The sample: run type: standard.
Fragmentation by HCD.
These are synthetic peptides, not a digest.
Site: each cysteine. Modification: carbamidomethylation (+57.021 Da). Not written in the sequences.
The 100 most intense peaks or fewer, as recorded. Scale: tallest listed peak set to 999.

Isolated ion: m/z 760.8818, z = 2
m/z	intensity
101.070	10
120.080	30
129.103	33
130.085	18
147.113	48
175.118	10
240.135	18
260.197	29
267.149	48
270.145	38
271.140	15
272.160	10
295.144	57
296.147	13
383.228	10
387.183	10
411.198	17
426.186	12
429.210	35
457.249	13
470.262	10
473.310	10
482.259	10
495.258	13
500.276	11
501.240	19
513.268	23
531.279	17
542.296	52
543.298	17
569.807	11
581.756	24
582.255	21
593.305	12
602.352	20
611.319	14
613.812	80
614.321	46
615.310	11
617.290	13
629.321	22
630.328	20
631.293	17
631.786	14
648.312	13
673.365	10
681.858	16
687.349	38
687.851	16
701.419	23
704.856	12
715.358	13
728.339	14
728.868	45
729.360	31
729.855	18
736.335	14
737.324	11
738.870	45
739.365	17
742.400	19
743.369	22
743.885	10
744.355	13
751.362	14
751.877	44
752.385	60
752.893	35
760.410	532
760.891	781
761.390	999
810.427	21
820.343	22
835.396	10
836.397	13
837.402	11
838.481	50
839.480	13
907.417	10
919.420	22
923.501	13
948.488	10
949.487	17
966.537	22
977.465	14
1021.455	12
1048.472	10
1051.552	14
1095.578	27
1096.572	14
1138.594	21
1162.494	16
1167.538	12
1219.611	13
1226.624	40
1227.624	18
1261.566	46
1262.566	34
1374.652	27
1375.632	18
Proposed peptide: FFMEQHVENVIK
Reliability: 99%
Chemical formula: C70H105N17O19S | Monoisotopic mass: 1519.7493 Da | Intensity explained: 24%
Fragment assignments: [(101.070, "Imm-Q"), (120.080, "Imm-F"), (129.103, "y1-H2O"), (130.085, "y1-NH3"), (147.113, "y1"), (260.197, "y2"), (267.149, "a2"), (295.144, "b2"), (296.147, "b2 iso1"), (426.186, "b3"), (473.310, "y4"), (581.756, "b9^2"), (582.255, "b9^2 iso1"), (602.352, "y5"), (613.812, "y10^2"), (631.293, "b10^2"), (687.349, "y11^2"), (687.851, "y11^2 iso1"), (701.419, "y6"), (751.877, "precursor-H2O^2"), (752.385, "precursor-H2O^2 iso1"), (752.893, "precursor-H2O^2 iso2"), (820.343, "b6"), (838.481, "y7"), (839.480, "y7 iso1"), (919.420, "b7"), (966.537, "y8"), (1048.472, "b8"), (1095.578, "y9"), (1096.572, "y9 iso1"), (1162.494, "b9"), (1226.624, "y10"), (1227.624, "y10 iso1"), (1261.566, "b10"), (1262.566, "b10 iso1"), (1374.652, "b11")]